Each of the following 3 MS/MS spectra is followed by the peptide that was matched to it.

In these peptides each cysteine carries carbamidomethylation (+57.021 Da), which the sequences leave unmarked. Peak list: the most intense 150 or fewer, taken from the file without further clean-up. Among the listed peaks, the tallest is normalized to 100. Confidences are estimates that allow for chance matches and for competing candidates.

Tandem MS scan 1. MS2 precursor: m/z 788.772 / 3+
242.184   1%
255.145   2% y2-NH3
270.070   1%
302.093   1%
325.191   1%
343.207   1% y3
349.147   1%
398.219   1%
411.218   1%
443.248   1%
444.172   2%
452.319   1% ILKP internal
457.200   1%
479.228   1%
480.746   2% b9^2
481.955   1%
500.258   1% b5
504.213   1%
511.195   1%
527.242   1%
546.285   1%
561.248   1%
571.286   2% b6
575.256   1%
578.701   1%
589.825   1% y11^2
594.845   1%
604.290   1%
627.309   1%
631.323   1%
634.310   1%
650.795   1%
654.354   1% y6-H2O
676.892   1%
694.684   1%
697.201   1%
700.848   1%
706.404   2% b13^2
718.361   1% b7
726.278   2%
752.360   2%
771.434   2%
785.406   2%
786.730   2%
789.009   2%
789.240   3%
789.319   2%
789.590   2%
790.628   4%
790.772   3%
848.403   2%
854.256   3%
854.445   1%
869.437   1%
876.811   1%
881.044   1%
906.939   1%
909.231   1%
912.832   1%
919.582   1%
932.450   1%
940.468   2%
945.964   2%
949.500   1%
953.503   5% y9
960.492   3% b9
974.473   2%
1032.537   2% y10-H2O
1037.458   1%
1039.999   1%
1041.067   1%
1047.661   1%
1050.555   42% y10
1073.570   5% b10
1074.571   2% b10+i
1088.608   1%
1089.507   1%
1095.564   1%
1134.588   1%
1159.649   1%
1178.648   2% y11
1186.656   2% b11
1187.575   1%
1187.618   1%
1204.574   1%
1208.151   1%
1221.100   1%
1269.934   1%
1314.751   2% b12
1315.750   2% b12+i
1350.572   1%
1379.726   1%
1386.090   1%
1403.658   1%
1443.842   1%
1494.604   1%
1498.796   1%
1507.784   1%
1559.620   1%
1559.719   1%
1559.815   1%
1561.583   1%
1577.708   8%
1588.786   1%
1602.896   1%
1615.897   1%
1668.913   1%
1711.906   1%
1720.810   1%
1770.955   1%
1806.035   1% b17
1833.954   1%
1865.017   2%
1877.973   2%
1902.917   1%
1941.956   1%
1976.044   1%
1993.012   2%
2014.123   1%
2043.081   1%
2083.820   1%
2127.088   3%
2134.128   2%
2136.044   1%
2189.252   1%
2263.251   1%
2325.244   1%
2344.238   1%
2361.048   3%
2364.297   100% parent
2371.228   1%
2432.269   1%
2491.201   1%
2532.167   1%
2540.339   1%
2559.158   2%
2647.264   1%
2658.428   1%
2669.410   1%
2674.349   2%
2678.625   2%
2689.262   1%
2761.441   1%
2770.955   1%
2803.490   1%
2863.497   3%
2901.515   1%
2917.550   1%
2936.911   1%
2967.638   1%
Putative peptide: RASGQAFELILKPPSPISEAPR (confidence 90%)
Share of listed intensity explained: 52%
Bonds covered: 10 of 21
Precursor neutral mass: 2363.294 Da
Order taken from the database: R1-Q5, E8-L9, P14-I17, S18-E19, A20-R22

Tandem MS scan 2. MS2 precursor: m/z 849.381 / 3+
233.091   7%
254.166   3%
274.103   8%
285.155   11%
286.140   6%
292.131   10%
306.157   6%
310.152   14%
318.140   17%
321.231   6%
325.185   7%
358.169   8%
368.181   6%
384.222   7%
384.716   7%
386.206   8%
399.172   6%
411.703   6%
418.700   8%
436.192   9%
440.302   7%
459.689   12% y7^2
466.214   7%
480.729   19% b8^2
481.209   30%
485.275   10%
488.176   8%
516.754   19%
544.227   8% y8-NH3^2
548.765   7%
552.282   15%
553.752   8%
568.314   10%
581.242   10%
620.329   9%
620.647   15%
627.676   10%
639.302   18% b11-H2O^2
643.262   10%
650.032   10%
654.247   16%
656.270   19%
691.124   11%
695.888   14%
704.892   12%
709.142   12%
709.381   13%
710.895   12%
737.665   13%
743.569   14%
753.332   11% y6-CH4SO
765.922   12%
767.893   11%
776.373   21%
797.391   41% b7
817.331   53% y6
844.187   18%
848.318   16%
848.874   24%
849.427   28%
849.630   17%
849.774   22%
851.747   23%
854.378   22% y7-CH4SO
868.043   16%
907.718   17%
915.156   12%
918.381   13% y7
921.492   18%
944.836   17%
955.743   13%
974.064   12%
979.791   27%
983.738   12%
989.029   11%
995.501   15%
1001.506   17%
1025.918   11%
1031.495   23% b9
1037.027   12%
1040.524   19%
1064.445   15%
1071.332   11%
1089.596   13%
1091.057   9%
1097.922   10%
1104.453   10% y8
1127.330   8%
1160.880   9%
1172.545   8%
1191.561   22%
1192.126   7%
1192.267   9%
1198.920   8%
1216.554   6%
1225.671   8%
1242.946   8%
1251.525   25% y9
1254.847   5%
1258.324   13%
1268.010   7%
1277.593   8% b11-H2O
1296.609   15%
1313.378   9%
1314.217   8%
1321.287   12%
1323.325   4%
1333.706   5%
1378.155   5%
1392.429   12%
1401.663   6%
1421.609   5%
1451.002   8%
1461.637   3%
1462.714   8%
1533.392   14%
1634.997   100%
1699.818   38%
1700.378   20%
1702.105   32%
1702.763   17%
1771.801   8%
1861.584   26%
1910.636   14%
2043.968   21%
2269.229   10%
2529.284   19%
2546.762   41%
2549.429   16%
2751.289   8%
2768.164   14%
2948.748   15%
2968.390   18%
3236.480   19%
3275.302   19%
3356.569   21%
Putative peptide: HLYPNTAYAYTFWTYM[Oxidation]M[Oxidation]NAR (confidence 90%)
Share of listed intensity explained: 14%
Bonds covered: 7 of 19
Precursor neutral mass: 2545.121 Da
Order taken from the database: H1-A7, Y10-T11, Y15-R20

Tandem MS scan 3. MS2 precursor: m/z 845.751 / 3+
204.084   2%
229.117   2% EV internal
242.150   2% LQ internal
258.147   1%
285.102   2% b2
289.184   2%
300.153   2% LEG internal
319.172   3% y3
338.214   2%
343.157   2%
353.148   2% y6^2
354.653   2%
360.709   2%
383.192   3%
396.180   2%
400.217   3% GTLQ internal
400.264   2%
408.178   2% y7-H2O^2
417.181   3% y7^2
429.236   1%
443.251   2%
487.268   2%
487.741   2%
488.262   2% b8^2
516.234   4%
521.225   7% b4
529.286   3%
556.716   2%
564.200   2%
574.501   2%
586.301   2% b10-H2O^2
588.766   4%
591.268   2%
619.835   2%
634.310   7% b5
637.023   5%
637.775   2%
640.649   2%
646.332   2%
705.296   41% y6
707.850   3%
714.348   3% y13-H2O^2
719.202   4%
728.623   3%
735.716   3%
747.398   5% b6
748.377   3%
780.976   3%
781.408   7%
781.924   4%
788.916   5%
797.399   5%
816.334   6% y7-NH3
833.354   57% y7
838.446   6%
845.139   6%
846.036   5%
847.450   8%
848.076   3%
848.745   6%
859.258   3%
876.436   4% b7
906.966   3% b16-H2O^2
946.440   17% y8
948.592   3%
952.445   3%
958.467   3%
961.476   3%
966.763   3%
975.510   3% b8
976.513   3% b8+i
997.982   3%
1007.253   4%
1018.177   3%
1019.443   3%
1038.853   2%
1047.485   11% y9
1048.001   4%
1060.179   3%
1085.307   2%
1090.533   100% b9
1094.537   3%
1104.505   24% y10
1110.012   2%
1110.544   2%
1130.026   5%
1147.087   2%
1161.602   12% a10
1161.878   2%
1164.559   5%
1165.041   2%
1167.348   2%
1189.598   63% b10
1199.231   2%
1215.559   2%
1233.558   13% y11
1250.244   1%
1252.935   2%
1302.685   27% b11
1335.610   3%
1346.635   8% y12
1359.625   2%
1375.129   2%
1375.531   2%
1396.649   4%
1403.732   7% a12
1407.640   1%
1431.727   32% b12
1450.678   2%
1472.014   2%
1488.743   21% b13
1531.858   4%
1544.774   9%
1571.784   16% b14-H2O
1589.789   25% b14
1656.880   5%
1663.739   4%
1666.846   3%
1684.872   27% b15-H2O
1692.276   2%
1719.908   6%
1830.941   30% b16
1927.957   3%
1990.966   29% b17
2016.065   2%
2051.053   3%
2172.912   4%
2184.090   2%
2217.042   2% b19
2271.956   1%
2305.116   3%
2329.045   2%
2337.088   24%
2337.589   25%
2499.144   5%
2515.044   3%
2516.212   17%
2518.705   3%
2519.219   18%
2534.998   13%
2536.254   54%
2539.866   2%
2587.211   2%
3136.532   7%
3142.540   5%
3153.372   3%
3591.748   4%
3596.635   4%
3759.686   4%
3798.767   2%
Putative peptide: M[Oxidation]HHVLLEVDVLEGTLQCPESGR (confidence 98%)
Share of listed intensity explained: 57%
Bonds covered: 16 of 21
Precursor neutral mass: 2534.231 Da
Order taken from the database: M1-H2, H3-V4, P18-E19, S20-R22

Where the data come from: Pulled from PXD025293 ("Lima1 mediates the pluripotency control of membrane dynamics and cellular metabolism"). The sample analysed here came from Mus musculus. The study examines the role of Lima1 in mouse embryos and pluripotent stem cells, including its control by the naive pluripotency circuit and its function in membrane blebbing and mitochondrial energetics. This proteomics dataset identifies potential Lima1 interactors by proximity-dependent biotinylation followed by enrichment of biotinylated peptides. The digest was prepared with trypsin. Measured on timsTOF Pro. Peaks come from MaxQuant's processed lists, in which most multiply charged fragments are given as 1+.